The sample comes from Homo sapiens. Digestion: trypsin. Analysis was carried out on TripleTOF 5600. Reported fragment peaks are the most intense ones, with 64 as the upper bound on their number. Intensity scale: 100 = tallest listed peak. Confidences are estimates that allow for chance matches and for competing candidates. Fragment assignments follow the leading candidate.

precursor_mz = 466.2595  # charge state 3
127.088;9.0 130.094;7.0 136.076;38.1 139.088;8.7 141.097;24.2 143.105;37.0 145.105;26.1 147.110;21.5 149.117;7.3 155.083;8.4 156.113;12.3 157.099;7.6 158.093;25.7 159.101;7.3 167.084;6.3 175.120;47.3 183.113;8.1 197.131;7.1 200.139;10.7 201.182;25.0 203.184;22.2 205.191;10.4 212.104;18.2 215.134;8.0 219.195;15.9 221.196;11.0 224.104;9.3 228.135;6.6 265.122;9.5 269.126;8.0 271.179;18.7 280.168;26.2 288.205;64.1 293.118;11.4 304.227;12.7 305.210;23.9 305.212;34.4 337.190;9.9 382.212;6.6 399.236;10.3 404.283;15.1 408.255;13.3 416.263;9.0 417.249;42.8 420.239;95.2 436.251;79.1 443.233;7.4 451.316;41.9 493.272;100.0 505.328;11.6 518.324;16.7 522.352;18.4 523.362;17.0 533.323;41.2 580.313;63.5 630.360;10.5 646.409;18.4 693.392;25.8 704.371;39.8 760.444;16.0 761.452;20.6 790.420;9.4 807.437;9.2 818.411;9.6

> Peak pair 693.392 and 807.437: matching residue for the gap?
The interval measures 114.045 and matches asparagine (N), residue mass 114.043.

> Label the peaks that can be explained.
175.120: y1
288.205: y2
417.249: y3
580.313: y4
693.392: y5
807.437: y6
436.251: b1
493.272: b2
704.371: b4
158.093: y1-NH3
271.179: y2-NH3
399.236: y3-H2O
790.420: y6-NH3
408.255: a1
127.088: int(GP-CO)
155.083: int(GP)
200.139: int(NI-CO)
212.104: int(PN)
228.135: int(NI)
269.126: int(GPN)
382.212: int(GPNI)
136.076: imm Y
305.212: cleaved tag

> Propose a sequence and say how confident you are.
[iTRAQ8plex]-MGPNIYELR
Chance of being right: 99%
Close rivals: nothing close

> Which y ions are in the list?
y1, y2, y3, y4, y5 and y6.

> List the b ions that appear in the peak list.
b1, b2 and b4.

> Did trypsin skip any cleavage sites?
None.

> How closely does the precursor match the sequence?
Using the theoretical m/z of 466.2569, one obtains an error of +5.7 ppm.